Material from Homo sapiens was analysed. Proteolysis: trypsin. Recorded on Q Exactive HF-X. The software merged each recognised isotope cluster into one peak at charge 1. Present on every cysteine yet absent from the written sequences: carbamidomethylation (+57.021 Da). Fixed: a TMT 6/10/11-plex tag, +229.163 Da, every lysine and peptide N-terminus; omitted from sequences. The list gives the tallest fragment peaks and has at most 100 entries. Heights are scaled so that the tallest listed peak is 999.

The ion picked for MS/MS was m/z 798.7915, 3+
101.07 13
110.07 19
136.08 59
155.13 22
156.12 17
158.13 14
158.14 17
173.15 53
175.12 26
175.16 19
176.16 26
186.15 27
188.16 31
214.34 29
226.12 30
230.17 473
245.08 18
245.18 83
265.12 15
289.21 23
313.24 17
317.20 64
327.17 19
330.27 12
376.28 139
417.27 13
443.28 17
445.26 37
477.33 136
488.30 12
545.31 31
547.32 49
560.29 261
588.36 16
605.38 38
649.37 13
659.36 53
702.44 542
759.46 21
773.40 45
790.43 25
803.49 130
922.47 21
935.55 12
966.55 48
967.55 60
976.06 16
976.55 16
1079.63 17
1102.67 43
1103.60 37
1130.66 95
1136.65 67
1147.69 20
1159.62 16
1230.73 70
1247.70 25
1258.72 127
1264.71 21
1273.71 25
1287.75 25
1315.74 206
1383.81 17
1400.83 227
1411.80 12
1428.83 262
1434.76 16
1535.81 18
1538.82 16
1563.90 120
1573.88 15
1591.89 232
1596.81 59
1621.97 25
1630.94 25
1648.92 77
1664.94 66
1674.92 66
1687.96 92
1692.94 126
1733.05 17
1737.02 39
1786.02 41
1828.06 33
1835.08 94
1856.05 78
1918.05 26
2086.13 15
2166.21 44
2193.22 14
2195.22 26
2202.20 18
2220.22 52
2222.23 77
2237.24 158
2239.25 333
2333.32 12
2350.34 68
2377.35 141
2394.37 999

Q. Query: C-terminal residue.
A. Lysine (K).

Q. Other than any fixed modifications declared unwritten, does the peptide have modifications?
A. No, there is none to report.

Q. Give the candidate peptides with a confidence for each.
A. SQDVNKQGLYTPQTK
Reliability: very strong, 99%

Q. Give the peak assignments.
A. parent (2394.37), y4 (702.44), intact tag (230.17), b9 (1428.83), b3 (560.29), b10 (1591.89), a9 (1400.83), b8 (1315.74), y1 (376.28), y2 (477.33), y5 (803.49), b7 (1258.72), b11 (1692.94), a10 (1563.90), b6 (1130.66), y12 (1835.08), a7 (1230.73), y8 (1136.65), a11 (1664.94), b11-H2O (1674.92), b1 (317.20), Y immonium (136.08), b4 (659.36), y6 (966.55), b5 (773.40), a6 (1102.67), y3 (605.38), b2 (445.26), int(PQ) (226.12), b13 (1918.05), y9-NH3 (1247.70), y10 (1621.97), a8 (1287.75), a1 (289.21), y9 (1264.71), int(TPQ) (327.17), y7 (1079.63), y3-NH3 (588.36), b10-H2O (1573.88), int(YT) (265.12), Q immonium (101.07), b8-H2O++ (649.37), a2 (417.27), b9-NH3 (1411.80)

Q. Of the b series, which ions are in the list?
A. b1, b2, b3, b4, b5, b6, b7, b8, b9, b10, b11 and b13.

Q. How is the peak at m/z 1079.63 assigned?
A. Assignment for m/z 1079.63: y7, i.e. the last 7 residues (LYTPQTK), charge 1+.

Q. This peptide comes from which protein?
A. Kinetochore protein NDC80 homolog (NDC80, O14777), residues 21 to 35.